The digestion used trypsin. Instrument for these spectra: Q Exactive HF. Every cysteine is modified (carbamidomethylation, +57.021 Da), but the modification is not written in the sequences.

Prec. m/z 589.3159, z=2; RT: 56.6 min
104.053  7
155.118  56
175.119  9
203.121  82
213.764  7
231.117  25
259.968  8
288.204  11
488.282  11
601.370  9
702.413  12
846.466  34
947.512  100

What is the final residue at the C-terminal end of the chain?
Arginine, symbol R.

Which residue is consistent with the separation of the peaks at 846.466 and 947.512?
The residue mass of threonine (T) is 101.048, which matches the gap of 101.046.

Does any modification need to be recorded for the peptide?
Negative.

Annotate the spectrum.
y1 175.119
y2 288.204
y4 488.282
y5 601.370
y6 702.413
y8 846.466
y9 947.512
b2 231.117
a2 203.121
immonium M 104.053

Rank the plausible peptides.
VMTGSTIAELR
Probability: 99%

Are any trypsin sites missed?
Zero missed sites.